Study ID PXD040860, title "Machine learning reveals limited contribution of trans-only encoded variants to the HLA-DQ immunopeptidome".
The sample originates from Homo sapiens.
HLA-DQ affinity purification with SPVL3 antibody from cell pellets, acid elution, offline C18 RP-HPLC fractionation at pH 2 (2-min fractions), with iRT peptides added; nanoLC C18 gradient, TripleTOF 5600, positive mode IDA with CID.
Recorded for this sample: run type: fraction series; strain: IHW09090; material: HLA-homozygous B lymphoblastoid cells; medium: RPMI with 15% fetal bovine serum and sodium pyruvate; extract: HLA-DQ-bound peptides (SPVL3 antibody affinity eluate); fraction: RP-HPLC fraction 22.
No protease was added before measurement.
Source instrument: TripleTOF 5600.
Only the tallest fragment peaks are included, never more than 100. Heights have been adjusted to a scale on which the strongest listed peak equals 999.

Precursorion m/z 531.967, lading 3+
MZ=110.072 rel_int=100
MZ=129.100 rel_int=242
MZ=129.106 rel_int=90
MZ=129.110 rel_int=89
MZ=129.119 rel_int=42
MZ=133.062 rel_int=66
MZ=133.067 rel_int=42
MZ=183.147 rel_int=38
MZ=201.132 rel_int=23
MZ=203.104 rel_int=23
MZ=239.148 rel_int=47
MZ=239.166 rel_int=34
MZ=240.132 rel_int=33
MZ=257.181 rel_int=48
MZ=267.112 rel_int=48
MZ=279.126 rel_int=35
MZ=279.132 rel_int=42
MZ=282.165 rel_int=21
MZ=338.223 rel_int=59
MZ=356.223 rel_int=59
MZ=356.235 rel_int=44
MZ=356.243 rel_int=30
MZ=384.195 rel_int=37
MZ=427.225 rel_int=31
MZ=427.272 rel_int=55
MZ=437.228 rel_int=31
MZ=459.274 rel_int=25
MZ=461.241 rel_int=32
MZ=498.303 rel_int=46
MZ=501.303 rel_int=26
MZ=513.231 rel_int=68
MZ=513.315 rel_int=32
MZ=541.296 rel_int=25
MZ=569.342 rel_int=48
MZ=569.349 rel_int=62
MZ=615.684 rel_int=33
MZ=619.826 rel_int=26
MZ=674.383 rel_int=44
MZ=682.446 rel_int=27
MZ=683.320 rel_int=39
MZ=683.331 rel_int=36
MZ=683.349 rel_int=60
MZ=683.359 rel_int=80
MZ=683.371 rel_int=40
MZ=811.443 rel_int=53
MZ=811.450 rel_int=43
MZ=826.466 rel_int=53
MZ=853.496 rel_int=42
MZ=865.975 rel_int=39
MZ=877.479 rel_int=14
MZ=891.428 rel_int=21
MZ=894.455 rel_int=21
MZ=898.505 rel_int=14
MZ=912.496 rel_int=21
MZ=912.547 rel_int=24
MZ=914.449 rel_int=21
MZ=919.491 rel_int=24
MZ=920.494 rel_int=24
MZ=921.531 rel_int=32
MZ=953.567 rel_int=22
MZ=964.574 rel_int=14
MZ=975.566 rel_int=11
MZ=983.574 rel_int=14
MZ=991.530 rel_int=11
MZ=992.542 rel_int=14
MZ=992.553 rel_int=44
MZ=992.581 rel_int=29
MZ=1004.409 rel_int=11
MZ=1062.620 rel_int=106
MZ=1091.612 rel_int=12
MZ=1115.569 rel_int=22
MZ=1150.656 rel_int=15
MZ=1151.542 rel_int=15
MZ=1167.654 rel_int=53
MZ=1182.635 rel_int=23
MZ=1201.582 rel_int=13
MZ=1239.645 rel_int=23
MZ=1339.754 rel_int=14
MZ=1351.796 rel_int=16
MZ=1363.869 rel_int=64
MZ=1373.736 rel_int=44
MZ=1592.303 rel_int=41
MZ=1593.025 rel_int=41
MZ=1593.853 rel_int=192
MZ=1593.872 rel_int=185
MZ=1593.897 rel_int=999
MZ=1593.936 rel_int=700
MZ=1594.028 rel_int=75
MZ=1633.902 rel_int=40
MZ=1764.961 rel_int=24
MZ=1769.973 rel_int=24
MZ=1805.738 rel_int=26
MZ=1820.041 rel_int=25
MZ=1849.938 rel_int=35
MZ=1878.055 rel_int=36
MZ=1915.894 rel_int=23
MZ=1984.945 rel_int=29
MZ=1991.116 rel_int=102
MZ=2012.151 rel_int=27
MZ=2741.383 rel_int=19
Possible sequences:
- GAKVAAALTKAVEHLD (confidence 0.90)
PTMs: none | Elemental formula: C70H120N20O22 | Calculated mass: 1592.8886 Da | Share of listed intensity explained: 14% | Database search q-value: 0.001 | Protein's organism: Bos taurus
Fragment annotation: y_3 (384.195); y_4 (513.231); y_6 (683.331); y_7 (811.443); y_8 (912.496); y_11 (1167.654); b_4 (356.235); b_5 (427.272); b_6 (498.303); b_7 (569.342); b_8 (682.446); b_14 2+ (674.383); y_8-H2O (894.455); b_3-H2O (239.148); b_3-NH3 (240.132); b_4-H2O (338.223); imm(H) (110.072)